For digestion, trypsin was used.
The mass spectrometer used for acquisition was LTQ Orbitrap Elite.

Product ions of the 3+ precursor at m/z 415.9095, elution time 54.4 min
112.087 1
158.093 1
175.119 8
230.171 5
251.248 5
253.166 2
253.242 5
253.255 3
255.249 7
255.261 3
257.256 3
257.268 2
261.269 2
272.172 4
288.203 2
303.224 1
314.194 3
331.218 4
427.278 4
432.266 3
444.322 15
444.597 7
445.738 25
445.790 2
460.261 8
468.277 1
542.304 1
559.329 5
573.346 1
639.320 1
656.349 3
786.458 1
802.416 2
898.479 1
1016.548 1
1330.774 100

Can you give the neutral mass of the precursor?
(m/z − 1.00728) × 3 = 1244.707 Da.

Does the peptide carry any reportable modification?
Yes. Modification entry: a TMT 6/10/11-plex tag on the N-terminus.

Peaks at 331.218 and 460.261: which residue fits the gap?
Gap of 129.043 observed, consistent with residue mass 129.043 for glutamate (E).

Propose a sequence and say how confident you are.
[TMT6plex]-TEINDLRR
Match confidence: high
Also possible: -

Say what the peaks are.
{"112.087": "imm(R-17)", "158.093": "y(1)-17", "175.119": "y(1)", "230.171": "tag ion", "303.224": "a(1)", "314.194": "y(2)-17", "331.218": "b(1)", "427.278": "y(3)-17", "432.266": "a(2)", "460.261": "b(2)", "542.304": "y(4)-17", "559.329": "y(4)", "573.346": "b(3)", "656.349": "y(5)-17", "786.458": "y(6)", "802.416": "b(5)", "898.479": "b(6)-17"}

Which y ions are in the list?
y1, y4 and y6.